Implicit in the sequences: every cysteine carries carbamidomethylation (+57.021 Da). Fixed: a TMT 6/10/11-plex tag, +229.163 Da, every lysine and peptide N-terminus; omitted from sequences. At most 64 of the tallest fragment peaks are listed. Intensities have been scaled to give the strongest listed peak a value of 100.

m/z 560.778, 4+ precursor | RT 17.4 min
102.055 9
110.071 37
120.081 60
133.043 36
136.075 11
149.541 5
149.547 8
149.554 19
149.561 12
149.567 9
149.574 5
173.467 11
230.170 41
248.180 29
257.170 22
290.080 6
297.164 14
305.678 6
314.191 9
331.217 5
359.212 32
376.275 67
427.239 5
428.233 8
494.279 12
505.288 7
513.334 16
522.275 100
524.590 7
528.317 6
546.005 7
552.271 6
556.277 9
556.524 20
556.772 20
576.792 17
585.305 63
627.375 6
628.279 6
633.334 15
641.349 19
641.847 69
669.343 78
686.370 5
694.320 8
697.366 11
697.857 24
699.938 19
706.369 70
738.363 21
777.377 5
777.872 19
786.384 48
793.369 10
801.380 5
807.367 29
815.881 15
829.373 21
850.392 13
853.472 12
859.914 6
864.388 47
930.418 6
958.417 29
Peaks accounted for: 376.275 = y1 | 513.334 = y2 | 257.170 = y2^2 | 627.375 = y3 | 314.191 = y3^2 | 853.472 = y5 | 427.239 = y5^2 | 505.288 = y6^2 | 585.305 = y7^2 | 641.847 = y8^2 | 428.233 = y8^3 | 706.369 = y9^2 | 786.384 = y10^2 | 524.590 = y10^3 | 859.914 = y11^2 | 359.212 = b1 | 522.275 = b2 | 669.343 = b3 | 829.373 = b4 | 958.417 = b5 | 694.320 = b8^2 | 807.367 = b10^2 | 864.388 = b11^2 | 305.678 = y3-NH3^2 | 576.792 = y7-NH3^2 | 633.334 = y8-NH3^2 | 697.366 = y9-H2O^2 | 697.857 = y9-NH3^2 | 777.377 = y10-H2O^2 | 777.872 = y10-NH3^2 | 331.217 = a1 | 494.279 = a2 | 641.349 = a3 | 801.380 = a4 | 930.418 = a5 | 556.277 = prec-H2O^4 | 556.524 = prec-NH3^4 | 290.080 = internal-CE | 102.055 = imm E | 110.071 = imm H | 120.081 = imm F | 133.043 = imm C(cam) | 136.075 = imm Y | 230.170 = intact tag | 556.772 = prec-NH3^4 13C
Rank 1: EYFCELCRPENHK
Confidence in the match: very high, 99%
Competing matches: none in contention
Elemental formula: C92[13C]8H152N24[15N]2O28S2 | Calculated mass: 2239.0920 Da | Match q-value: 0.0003 | Taxon: Chaetomium thermophilum | Order not fixed by the main ion series: P9-E10

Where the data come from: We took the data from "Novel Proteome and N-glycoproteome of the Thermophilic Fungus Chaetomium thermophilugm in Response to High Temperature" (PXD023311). The specimen is from Thermochaetoides thermophila. Experimental condition: strain: CGMCC 3.17990; material: mycelium; medium: CCM medium; time: 3 days growth; temperature: 30, 50 and 55 °C mixed in one TMT set; fraction: 18. Digestion of the proteins employed trypsin. Spectra were acquired by HCD fragmentation; the instrument was Q Exactive Plus.